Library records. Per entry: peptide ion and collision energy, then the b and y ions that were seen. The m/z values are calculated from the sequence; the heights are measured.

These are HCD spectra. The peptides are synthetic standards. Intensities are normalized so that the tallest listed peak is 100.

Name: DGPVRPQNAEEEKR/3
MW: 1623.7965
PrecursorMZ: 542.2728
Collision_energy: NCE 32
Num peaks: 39
152.11 4 y2++
173.06 21 b2
175.12 21 y1
216.63 2 y3++
263.14 2 b5++
270.11 11 b3
281.15 5 y4++
303.21 34 y2
311.67 1 b6++
345.67 7 y5++
369.18 3 b4
375.70 7 b7++
381.19 16 y6++
432.26 20 y3
432.72 22 b8++
438.21 9 y7++
468.24 17 b9++
502.24 2 y8++
525.28 20 b5
532.76 3 b10++
550.77 26 y9++
561.30 59 y4
597.28 1 b11++
628.82 68 y10++
678.35 74 y11++
690.34 68 y5
725.85 1 b13++
726.88 100 y12++
750.39 14 b7
755.39 11 y13++
761.38 28 y6
864.43 12 b8
875.42 16 y7
935.47 5 b9
1003.48 2 y8
1064.51 3 b10
1100.53 4 y9
1193.55 1 b11
1322.60 1 b12

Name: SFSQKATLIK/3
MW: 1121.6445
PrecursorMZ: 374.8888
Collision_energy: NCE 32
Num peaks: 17
147.11 100 y1
187.14 10 y3++
260.20 42 y2
322.14 1 b3
337.23 3 y6++
373.28 12 y3
401.26 1 y7++
444.78 25 y8++
450.20 1 b4
474.33 21 y4
518.31 3 y9++
545.37 38 y5
649.33 1 b6
673.46 41 y6
750.38 1 b7
801.52 2 y7
888.55 3 y8

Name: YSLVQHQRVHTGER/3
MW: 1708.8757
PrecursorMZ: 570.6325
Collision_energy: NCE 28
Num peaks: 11
175.12 27 y1
251.10 25 b2
491.76 33 y8++
556.30 13 b9++
560.29 56 y9++
624.32 89 y10++
624.83 49 b10++
673.86 100 y11++
730.40 71 y12++
768.39 21 b13++
773.91 66 y13++